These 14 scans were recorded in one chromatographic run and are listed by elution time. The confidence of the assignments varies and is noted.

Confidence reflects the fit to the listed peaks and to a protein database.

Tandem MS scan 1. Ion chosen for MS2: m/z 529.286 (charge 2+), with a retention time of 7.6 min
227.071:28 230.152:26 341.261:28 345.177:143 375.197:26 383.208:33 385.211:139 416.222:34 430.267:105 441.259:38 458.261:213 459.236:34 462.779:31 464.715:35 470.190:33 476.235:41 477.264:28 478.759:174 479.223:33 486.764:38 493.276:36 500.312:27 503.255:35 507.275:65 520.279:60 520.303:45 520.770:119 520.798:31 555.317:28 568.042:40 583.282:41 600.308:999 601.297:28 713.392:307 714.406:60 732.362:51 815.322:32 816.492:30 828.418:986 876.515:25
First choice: TKDLPQAQ[+0.9840]R, highly likely
Monoisotopic mass: 1056.5564 Da
Measured neutral mass: 1056.557 Da
Peak annotations: 230.152 is b2+, 345.177 is b3+, 375.197 is y3+, 430.267 is a4+, 458.261 is b4+, 478.759 is y8++, 503.255 is y4+, 520.279 is p-H2O++, 520.770 is p-NH3++, 555.317 is b5+, 583.282 is y5-NH3+, 600.308 is y5+, 713.392 is y6+, 828.418 is y7+

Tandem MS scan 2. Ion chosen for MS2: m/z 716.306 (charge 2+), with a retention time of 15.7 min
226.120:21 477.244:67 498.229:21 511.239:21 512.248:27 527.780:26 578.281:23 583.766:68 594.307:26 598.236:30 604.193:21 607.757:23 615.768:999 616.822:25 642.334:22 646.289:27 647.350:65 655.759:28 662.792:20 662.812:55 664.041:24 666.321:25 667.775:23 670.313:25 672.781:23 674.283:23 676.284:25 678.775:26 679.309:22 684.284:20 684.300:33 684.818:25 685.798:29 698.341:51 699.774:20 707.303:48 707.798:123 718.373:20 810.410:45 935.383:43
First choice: no reliable match
Measured neutral mass: 1430.597 Da

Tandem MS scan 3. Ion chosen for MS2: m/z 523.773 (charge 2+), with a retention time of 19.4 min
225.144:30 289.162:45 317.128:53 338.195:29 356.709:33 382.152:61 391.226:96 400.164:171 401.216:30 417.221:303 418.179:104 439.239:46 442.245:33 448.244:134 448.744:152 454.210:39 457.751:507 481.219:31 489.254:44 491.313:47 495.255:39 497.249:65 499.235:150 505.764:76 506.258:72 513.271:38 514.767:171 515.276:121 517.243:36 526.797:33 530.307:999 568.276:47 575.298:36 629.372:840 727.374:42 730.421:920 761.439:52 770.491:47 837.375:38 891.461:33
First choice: GGW[+15.9949]TVIQNR, more likely than not
Measured neutral mass: 1045.531 Da
Peak annotations: 289.162 is y2+, 317.128 is b3+, 356.709 is y6-H2O++, 400.164 is b4-H2O+, 417.221 is y3+, 418.179 is b4+, 457.751 is y7-H2O++, 495.255 is y8++, 499.235 is b5-H2O+, 513.271 is y4-NH3+, 514.767 is p-H2O++, 517.243 is b5+, 530.307 is y4+, 629.372 is y5+, 730.421 is y6+

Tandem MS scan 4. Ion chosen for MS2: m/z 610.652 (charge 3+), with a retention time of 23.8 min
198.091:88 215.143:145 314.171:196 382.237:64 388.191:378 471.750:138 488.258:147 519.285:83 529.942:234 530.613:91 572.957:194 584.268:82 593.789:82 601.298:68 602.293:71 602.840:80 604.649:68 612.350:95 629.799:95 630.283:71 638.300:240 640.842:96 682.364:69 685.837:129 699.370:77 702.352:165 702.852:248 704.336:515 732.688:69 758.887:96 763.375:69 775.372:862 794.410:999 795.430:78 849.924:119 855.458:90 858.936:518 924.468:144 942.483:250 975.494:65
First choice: LEALKEGGGSLAEYH[+57.0215]AK, about even or LEALKEGGGSLAE[+57.0215]YHAK, less likely
Too few site-determining ions to place the modification firmly.
Measured neutral mass: 1828.934 Da
Peak annotations (first sequence): 215.143 is a2+, 314.171 is b3+, 388.191 is y6++, 471.750 is b10++, 519.285 is b11-H2O++, 529.942 is y15+++, 572.957 is y16+++, 604.649 is p-H2O+++, 629.799 is y12-NH3++, 638.300 is y12++, 702.352 is y13++, 702.852 is y13++ isotope, 704.336 is y5+, 758.887 is y14++, 775.372 is y6+, 794.410 is y15++, 849.924 is y16-H2O++, 855.458 is b9+, 858.936 is y16++, 924.468 is b10-H2O+, 942.483 is b10+, 975.494 is y8+

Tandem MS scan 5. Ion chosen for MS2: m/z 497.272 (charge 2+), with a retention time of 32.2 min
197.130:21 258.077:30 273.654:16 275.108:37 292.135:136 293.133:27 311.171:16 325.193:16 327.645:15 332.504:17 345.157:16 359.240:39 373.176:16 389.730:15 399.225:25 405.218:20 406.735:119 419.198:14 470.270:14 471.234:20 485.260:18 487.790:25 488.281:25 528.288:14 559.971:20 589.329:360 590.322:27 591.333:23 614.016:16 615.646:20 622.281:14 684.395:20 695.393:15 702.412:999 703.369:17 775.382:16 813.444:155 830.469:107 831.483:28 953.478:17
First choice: YQLAITQ[+0.9840]R, highly likely
Monoisotopic mass: 992.5291 Da
Measured neutral mass: 992.529 Da
Peak annotations: 405.218 is b3+, 406.735 is y7-H2O++, 589.329 is b5+, 684.395 is y6-H2O+, 702.412 is y6+, 813.444 is y7-NH3+, 830.469 is y7+

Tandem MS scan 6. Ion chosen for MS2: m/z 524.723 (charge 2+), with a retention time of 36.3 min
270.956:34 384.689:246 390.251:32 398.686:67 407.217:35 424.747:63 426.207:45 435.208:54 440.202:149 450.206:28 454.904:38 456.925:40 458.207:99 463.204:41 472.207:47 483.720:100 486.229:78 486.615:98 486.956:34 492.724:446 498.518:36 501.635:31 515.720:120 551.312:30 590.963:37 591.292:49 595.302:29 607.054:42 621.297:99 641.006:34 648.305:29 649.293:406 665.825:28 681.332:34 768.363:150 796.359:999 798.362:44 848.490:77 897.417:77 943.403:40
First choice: DVRDYFM[+15.9949]S, highly likely
Monoisotopic mass: 1047.4331 Da
Measured neutral mass: 1047.431 Da
Peak annotations: 398.686 is b6++, 458.207 is y7-H2O++, 463.204 is b7-H2O++, 472.207 is b7++, 486.229 is b4+, 492.724 is p-CH4SO++, 515.720 is p-H2O++, 621.297 is a5+, 649.293 is b5+, 768.363 is a6+, 796.359 is b6+, 943.403 is b7+

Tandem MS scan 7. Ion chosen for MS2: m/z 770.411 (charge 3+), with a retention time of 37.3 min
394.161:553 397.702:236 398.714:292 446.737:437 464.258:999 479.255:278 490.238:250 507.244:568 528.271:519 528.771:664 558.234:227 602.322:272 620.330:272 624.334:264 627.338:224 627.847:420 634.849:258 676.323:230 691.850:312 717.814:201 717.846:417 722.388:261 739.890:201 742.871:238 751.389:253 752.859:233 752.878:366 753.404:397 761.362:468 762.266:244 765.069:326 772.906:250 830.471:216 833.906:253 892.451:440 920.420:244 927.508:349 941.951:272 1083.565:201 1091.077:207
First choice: [+57.0215]-GPAREPQVYVLDPPKEELSK, less likely
Measured neutral mass: 2308.211 Da
Peak annotations: 446.737 is b8++, 464.258 is y8++, 528.271 is b9++, 528.771 is b9++ isotope, 627.847 is y11++, 691.850 is b12++, 830.471 is y7+, 892.451 is b8+, 927.508 is y8+

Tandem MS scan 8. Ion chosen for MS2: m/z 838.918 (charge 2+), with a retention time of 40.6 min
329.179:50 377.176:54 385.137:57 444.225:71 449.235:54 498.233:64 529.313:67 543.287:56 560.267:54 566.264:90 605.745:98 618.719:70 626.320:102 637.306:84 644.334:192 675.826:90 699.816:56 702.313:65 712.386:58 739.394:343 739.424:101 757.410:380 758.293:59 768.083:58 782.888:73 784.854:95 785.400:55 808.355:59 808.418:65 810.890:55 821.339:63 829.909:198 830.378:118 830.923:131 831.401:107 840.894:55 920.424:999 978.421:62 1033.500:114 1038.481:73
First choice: VDLSQTLPN[+0.9840]AAYNNR, more likely than not
Measured neutral mass: 1675.821 Da
Peak annotations: 543.287 is b5+, 566.264 is y4+, 626.320 is b6-H2O+, 637.306 is y5+, 644.334 is b6+, 739.394 is b7-H2O+, 757.410 is b7+, 829.909 is p-H2O++, 920.424 is y8+, 1033.500 is y9+

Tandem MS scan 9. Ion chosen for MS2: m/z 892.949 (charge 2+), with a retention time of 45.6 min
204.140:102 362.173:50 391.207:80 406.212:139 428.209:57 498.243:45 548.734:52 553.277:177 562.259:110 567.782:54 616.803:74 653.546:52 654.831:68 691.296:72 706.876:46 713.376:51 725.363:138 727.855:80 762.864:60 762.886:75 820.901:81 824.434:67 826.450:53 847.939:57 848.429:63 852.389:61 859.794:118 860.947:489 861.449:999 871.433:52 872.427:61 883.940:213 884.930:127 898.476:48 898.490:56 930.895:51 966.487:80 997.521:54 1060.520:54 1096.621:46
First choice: M[+15.9949]LTAEEKAAVTAFW[+15.9949]GK, more likely than not
Measured neutral mass: 1783.883 Da
Peak annotations: 362.173 is b3+, 406.212 is y3+, 553.277 is y4+, 562.259 is b5+, 616.803 is b12++, 691.296 is b6+, 725.363 is y6+, 762.886 is y14++, 824.434 is y7+, 860.947 is p-CH4SO++, 861.449 is p-CH4SO++ isotope, 872.427 is b8-H2O+, 883.940 is p-H2O++, 966.487 is y9+, 1060.520 is b10+

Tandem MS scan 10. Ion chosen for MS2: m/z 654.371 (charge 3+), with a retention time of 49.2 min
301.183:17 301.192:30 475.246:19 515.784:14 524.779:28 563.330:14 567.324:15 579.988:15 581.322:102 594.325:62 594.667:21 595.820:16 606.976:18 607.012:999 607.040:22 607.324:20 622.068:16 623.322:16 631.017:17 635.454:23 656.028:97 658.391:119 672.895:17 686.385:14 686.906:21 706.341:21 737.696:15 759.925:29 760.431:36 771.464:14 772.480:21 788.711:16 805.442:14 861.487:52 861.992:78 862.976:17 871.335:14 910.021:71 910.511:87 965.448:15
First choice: AAPPTRPGAGAGSVLPLFPGK, more likely than not
Measured neutral mass: 1960.091 Da
Peak annotations: 301.183 is y3+, 563.330 is y12-NH3++, 594.325 is b6+, 595.820 is b14++, 607.012 is y19+++, 658.391 is y6+, 771.464 is y7+, 861.487 is y18++, 861.992 is y18++ isotope, 910.021 is y19++

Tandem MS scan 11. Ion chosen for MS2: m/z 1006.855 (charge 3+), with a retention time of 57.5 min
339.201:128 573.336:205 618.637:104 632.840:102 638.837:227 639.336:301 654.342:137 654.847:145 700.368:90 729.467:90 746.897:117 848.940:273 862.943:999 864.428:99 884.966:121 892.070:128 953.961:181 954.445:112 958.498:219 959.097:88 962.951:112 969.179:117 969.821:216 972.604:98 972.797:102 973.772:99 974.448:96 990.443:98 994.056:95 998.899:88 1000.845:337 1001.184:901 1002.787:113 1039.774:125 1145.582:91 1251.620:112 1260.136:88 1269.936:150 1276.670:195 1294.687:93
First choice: IPLQPNFQADQFQGKWYT[+27.9949]VGVAGNAIK, less likely or IPLQPNFQADQFQGKWYTVGVAGNAIK[+27.9949], less likely or [+27.9949]-IPLQPNFQADQFQGKWYTVGVAGNAIK, less likely
Too few site-determining ions to place the modification firmly.
Measured neutral mass: 3017.543 Da
Peak annotations (first sequence): 339.201 is int PLQ, 573.336 is y6+, 1000.845 is p-H2O+++, 1001.184 is p-NH3+++, 1145.582 is b19++

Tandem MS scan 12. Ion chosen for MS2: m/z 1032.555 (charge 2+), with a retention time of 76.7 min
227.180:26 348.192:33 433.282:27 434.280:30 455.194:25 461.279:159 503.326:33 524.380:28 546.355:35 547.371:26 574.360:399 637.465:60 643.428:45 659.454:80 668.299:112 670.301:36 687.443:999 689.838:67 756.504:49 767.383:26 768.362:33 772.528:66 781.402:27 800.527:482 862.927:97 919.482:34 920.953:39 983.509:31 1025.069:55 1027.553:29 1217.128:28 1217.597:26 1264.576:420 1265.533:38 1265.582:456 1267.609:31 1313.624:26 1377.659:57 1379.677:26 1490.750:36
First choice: LLIYAILPDGEVVGDSARY, highly likely
Monoisotopic mass: 2063.0939 Da
Measured neutral mass: 2063.095 Da
Peak annotations: 348.192 is int IYA, 461.279 is int LIYA, 503.326 is b4+, 574.360 is b5+, 668.299 is y6+, 687.443 is b6+, 772.528 is a7+, 781.402 is y15++, 800.527 is b7+, 862.927 is y16++, 919.482 is y17++, 1264.576 is y12+, 1265.582 is y12+ isotope, 1377.659 is y13+, 1490.750 is y14+

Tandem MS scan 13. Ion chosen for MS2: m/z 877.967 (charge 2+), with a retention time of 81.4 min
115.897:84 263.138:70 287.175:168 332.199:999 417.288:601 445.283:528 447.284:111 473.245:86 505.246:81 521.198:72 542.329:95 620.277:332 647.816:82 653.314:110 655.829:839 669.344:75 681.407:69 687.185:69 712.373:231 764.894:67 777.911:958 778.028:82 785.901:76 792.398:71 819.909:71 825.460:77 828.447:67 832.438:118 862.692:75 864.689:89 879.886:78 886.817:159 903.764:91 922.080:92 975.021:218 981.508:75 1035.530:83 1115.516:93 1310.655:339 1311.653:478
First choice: IAFIPFSFLVDQW[+15.9949]R, more likely than not
Measured neutral mass: 1753.919 Da
Peak annotations: 332.199 is b3+, 417.288 is a4+, 445.283 is b4+, 505.246 is y3+, 542.329 is b5+, 620.277 is y4+, 655.829 is y10++, 712.373 is y11++, 785.901 is y12++, 832.438 is y6+, 1310.655 is y10+, 1311.653 is y10+ isotope

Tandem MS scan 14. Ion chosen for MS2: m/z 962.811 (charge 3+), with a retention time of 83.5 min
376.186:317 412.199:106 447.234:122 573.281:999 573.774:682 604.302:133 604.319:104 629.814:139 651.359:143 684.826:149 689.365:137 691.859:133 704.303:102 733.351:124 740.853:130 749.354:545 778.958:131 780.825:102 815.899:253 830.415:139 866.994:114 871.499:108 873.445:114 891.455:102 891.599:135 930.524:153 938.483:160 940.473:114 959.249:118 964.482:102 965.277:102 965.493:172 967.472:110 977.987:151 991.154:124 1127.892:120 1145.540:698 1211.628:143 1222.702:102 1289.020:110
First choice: EVFAPFSIFQDSFLIPDISEP[+15.9949]GTWK, less likely or EVFAPFSIFQDSFLIPDISEPGTW[+15.9949]K, less likely
Too few site-determining ions to place the modification firmly.
Measured neutral mass: 2885.411 Da
Peak annotations (first sequence): 376.186 is b3+, 573.281 is y10++, 604.302 is y5+, 629.814 is y11++, 733.351 is y6+, 873.445 is b8-H2O+, 891.455 is b8+, 1145.540 is y10+

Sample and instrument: The sample is from Bos taurus. Conditions of this sample: material: feces; setting: rewilded free-ranging herd, forest and coastal foraging; extract: microbial cell protein, in-gel tryptic digest. Digest: trypsin. Acquisition instrument: timsTOF Pro.